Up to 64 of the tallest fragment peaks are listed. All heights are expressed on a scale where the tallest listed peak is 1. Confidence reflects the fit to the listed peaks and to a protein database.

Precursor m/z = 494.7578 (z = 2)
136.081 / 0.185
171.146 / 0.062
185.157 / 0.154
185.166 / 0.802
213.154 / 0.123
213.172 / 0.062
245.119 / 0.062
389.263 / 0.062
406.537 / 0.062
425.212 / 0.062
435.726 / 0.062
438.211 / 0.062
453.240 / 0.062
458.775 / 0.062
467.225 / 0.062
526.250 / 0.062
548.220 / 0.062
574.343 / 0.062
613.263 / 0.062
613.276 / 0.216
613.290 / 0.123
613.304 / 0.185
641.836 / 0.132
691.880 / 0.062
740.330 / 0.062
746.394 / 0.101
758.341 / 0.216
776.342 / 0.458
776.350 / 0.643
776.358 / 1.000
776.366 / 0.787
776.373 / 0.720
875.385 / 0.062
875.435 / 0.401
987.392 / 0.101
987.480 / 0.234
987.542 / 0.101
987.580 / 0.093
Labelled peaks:
- 425.212: y3 +YSR
- 526.250: y4 +T
- 613.290: y5 +S
- 776.358: y6 +Y
- 875.435: y7 +V
- 438.211: y7++
- 245.119: y2-NH3
- 758.341: y6-H2O
- 185.166: a2
Top candidate: IVYSTYSR [very likely, 95%]
PTMs: none | Formula: C45H69N11O14 | Monoisotopic mass: 987.5025 Da | Mass error: -1.5 ppm | Explained intensity: 35% | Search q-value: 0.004 | Measured neutral mass: 987.501 Da | Residues the ladder does not order: Y6-R8

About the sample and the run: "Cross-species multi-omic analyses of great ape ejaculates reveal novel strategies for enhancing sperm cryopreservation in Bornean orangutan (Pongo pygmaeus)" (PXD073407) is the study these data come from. The study covers Pan troglodytes and Pongo pygmaeus. The sample: material: sperm cells. Enzyme used for proteolysis: trypsin. Run on Orbitrap Fusion.